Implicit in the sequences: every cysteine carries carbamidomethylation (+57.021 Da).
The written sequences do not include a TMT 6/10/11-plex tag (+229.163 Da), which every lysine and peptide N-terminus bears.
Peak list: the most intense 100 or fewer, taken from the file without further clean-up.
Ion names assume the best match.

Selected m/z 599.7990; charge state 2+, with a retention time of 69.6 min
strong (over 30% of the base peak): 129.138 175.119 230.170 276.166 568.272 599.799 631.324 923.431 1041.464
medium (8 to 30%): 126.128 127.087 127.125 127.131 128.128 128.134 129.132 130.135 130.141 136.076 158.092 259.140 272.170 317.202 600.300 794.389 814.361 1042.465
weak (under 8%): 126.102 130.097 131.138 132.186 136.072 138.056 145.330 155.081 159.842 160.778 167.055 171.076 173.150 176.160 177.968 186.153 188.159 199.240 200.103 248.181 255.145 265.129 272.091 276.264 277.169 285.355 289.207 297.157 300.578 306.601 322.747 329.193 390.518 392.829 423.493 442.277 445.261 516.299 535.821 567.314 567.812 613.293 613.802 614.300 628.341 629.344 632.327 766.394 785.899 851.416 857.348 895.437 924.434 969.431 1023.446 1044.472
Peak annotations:
175.119 y1
276.166 y2
568.272 y4
317.202 b1
445.261 b2
516.299 b3
631.324 b4
794.389 b5
923.431 b6
158.092 y1-NH3
259.140 y2-NH3
614.300 b4-NH3
289.207 a1
766.394 a5
895.437 a6
599.799 parent++
200.103 internal-QA
136.076 imm Y
230.170 intact tag
126.128 reporter ion
127.125 reporter ion
127.131 reporter ion
128.128 reporter ion
128.134 reporter ion
129.132 reporter ion
129.138 reporter ion
130.135 reporter ion
130.141 reporter ion
131.138 reporter ion
277.169 y2 isotope
600.300 parent++ isotope
632.327 b4 isotope
924.434 b6 isotope
Match: SQADYETR
Match confidence: 0.99
Modified residues: only the fixed ones
Formula: C47[13C]4H80N13[15N]O19
Error: +0.5 ppm
Backbone bonds with an ion: 7 of 7
Source protein: ADP-ribosylation factor GTPase-activating protein 3 (ARFGAP3, Q9NP61)
Protein positions: 437-444
Protein's organism: Homo sapiens
Observed mass: 1197.583 Da
Specificity: one end was not made by the enzyme
Residues the ladder does not order: none

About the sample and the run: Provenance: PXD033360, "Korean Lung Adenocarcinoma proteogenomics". The biological source of the sample is Homo sapiens. The sample: material: lung tissue; clinical group: never-smoker lung adenocarcinoma without EGFR or ALK alteration; extract: tryptic peptides, high-pH reversed-phase fraction, global proteome; fraction: 4. Proteins were cut into peptides with trypsin. Instrument: Q Exactive (fragmentation by HCD).